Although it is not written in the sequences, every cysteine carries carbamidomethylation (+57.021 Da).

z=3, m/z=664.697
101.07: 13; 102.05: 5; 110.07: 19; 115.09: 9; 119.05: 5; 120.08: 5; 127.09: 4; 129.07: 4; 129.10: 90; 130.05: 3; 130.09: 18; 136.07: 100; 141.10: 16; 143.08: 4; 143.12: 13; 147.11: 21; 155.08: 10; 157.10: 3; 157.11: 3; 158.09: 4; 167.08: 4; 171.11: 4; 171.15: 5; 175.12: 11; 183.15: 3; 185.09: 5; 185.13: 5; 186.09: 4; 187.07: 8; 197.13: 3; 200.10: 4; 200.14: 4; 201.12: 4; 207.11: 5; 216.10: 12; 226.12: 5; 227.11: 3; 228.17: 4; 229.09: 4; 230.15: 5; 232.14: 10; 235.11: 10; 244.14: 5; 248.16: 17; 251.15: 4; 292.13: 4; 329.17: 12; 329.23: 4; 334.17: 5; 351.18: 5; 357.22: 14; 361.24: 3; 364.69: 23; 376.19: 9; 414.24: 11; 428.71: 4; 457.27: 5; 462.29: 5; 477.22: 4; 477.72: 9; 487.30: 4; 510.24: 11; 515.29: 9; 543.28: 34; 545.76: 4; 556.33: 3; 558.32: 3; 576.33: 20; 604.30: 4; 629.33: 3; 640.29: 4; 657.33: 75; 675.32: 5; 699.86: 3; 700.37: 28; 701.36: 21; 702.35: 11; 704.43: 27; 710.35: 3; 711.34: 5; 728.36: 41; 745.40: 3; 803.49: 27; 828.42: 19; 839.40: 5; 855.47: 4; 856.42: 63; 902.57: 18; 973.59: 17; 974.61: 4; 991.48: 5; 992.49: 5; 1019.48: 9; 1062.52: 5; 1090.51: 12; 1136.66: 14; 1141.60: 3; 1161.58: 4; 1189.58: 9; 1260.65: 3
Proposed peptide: RSLGENAQYAVVKNTLTK
Match probability: 99%
PTMs: none
Calculated mass: 1991.0800 Da
Share of listed intensity explained: 79%
Organism: Streptomyces coelicolor
Matched peaks:
- 101.07: imm. Q
- 102.05: imm. E
- 129.10: y_1-H2O
- 130.09: y_1-NH3
- 136.07: imm. Y
- 143.12: int. LG-CO
- 147.11: y_1
- 158.09: int. NA-CO
- 171.11: int. LG
- 186.09: int. NA
- 187.07: int. GE
- 200.10: int. AQ
- 201.12: int. SL
- 207.11: int. YA-CO
- 216.10: int. NT
- 227.11: b_2-NH3
- 228.17: int. VK
- 230.15: y_2-H2O
- 235.11: int. YA
- 244.14: b_2
- 248.16: y_2
- 292.13: int. QY
- 329.17: b_6 2+
- 329.23: a_3
- 334.17: int. YAV
- 357.22: b_3
- 361.24: y_3
- 364.69: b_7 2+
- 414.24: b_4
- 428.71: b_8 2+
- 457.27: int. KNTL
- 462.29: y_4
- 487.30: y_9 2+
- 510.24: b_9 2+
- 515.29: a_5
- 543.28: b_5
- 545.76: b_10 2+
- 558.32: y_5-H2O
- 576.33: y_5
- 629.33: a_6
- 640.29: b_6-NH3
- 657.33: b_6
- 699.86: b_13-H2O 2+
- 700.37: b_13-NH3 2+
- 704.43: y_6
- 710.35: b_7-H2O
- 711.34: b_7-NH3
- 728.36: b_7
- 803.49: y_7
- 828.42: a_8
- 839.40: b_8-NH3
- 856.42: b_8
- 902.57: y_8
- 973.59: y_9
- 991.48: a_9
- 992.49: a_9 M+1
- 1019.48: b_9
- 1062.52: a_10
- 1090.51: b_10
- 1136.66: y_10
- 1189.58: b_11

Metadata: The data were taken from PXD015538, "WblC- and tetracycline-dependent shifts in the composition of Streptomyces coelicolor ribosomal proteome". Sample: Streptomyces coelicolor A3(2). Sample details: strain: A3(2); material: 70S ribosome fraction; genotype: wblC deletion mutant; treatment: tetracycline; dose: 0.25 µg/ml; time: 2 h. Digestion was done with trypsin. Precursors were fragmented using HCD; instrument: Q Exactive.